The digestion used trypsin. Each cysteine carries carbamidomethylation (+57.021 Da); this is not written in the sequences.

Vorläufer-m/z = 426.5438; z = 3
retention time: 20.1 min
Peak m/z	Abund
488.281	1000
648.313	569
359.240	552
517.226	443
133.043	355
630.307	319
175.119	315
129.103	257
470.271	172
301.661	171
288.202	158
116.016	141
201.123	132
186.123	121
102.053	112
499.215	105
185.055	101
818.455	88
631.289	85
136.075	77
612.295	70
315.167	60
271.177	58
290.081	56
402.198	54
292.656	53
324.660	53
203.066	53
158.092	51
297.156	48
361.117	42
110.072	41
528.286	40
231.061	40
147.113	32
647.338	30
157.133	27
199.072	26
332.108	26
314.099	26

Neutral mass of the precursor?
1276.610 Da; that is (m/z − 1.00728) times 3.

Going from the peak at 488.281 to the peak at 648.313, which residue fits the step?
Gap of 160.032 observed, consistent with residue mass 160.031 for cysteine (C) with carbamidomethylation.

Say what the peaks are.
175.12 (y1 +R), 288.20 (y2 +L), 359.24 (y3 +A), 488.28 (y4 +E), 648.31 (y5 +C), 324.66 (y5++), 186.12 (b2 +GK), 315.17 (b3 +E), 402.20 (b4 +S), 517.23 (b5 +D), 630.31 (b6 +L), 158.09 (y1-NH3), 271.18 (y2-NH3), 470.27 (y4-H2O), 631.29 (y5-NH3), 297.16 (b3-H2O), 499.22 (b5-H2O), 612.30 (b6-H2O), 185.06 (int. SD-H2O), 203.07 (int. SD), 290.08 (int. CE), 314.10 (int. ESD-H2O), 332.11 (int. ESD), 361.12 (int. CEA), 133.04 (imm(C(cam)))

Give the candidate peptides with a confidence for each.
  GKESDLCEALR: 99%

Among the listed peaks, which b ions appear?
b2, b3, b4, b5 and b6.

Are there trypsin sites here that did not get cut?
The sequence shows 1: after K2.